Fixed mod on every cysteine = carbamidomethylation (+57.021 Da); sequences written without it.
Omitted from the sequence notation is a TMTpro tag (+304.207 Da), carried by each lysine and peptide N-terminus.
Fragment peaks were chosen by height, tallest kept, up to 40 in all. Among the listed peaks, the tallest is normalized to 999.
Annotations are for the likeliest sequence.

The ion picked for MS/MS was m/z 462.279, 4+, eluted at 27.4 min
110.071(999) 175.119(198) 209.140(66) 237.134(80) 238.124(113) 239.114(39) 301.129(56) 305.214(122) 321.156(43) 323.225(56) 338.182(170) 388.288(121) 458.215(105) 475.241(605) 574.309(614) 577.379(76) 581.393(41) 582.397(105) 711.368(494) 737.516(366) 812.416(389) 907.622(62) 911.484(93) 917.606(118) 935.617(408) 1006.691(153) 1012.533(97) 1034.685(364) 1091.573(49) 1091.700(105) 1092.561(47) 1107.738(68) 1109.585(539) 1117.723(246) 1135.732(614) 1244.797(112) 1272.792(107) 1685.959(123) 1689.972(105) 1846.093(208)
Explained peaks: imm(H) at 110.07 | y4+ at 574.31 | b5+ at 1135.73 | y3+ at 475.24 | y9+ at 1109.59 | y5+ at 711.37 | b3+ at 935.62 | y6+ at 812.42 | b1+ at 737.52 | b4+ at 1034.69 | b5-H2O+ at 1117.72 | parent+ at 1846.09 | y1+ at 175.12 | y2+ at 338.18 | a4+ at 1006.69 | cleaved tag at 305.21 | b3-H2O+ at 917.61 | y3++ at 238.12 | a6+ at 1244.80 | b6+ at 1272.79 | y3-NH3+ at 458.22 | y8+ at 1012.53 | y7+ at 911.48 | HV internal at 237.13 | a5+ at 1107.74 | HV-CO internal at 209.14 | a3+ at 907.62 | HY internal at 301.13 | y9-H2O+ at 1091.57 | y9-NH3+ at 1092.56 | y2-NH3+ at 321.16 | TH internal at 239.11
Potential peptides:
1. KPTVTHVHYR, probability 99%
Modifications: only the fixed ones | Calculated monoisotopic mass: 1845.0870 Da | Backbone bonds with an ion: 9 of 9 | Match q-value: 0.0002 | Order not fixed by the main ion series: none

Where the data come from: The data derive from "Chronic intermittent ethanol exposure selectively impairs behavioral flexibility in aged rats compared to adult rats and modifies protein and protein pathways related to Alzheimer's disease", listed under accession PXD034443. This sample is of Rattus norvegicus origin. Proteins were proteolysed with trypsin. Acquisition instrument: Q Exactive HF.